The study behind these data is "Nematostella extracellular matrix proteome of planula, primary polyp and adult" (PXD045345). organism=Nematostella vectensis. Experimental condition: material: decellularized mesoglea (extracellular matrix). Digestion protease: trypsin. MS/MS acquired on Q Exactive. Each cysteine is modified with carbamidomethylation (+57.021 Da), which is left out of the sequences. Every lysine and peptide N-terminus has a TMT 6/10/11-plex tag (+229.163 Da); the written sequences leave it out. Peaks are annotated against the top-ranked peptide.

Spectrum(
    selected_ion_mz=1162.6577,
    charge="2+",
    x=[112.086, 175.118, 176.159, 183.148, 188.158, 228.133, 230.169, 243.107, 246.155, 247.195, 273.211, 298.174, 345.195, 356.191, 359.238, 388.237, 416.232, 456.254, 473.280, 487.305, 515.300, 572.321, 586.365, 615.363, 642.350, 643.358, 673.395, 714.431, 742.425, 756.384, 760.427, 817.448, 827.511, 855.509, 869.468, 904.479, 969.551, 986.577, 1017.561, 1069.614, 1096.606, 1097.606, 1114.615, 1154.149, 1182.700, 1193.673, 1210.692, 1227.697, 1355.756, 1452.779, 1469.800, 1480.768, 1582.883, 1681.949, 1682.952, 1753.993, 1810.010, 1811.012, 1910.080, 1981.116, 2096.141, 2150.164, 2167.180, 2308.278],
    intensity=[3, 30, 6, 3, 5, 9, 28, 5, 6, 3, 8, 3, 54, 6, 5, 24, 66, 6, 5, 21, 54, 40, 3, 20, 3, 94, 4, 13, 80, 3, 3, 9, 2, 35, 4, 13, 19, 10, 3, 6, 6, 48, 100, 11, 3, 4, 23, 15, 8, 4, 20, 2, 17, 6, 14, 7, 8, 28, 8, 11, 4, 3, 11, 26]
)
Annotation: 175.118 -> y1, 246.155 -> y2, 359.238 -> y3, 473.280 -> y4, 586.365 -> y5, 673.395 -> y6, 760.427 -> y7, 817.448 -> y8, 904.479 -> y9, 1017.561 -> y10, 1114.615 -> y11, 1227.697 -> y12, 1355.756 -> y13, 1469.800 -> y14, 1582.883 -> y15, 1681.949 -> y16, 1810.010 -> y18, 345.195 -> b1, 416.232 -> b2, 515.300 -> b3, 572.321 -> b4, 643.358 -> b5, 742.425 -> b6, 855.509 -> b7, 969.551 -> b8, 1097.606 -> b9, 1210.692 -> b10, 456.254 -> y4-17, 1096.606 -> y11-18, 1452.779 -> y14-17, 1193.673 -> b10-17, 388.237 -> a2, 487.305 -> a3, 615.363 -> a5, 714.431 -> a6, 827.511 -> a7, 1069.614 -> a9, 1182.700 -> a10, 1154.149 -> prec-17^2+, 228.133 -> IN internal, 243.107 -> NQ internal, 298.174 -> PIS internal, 356.191 -> INQ internal, 112.086 -> R-17 immonium, 230.169 -> cleaved tag
Peptide: DAVGAVINQIPISGSSLNLAR
Certainty: 0.99
Molecular formula: C98[13C]4H175N28[15N]O32; Theoretical neutral mass: 2323.3062 Da; Mass error: -2.3 ppm; Explained intensity: 86%; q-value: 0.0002; Protein's organism: Nematostella vectensis; Neutral mass: 2323.301 Da; Residues whose order the peaks leave open: none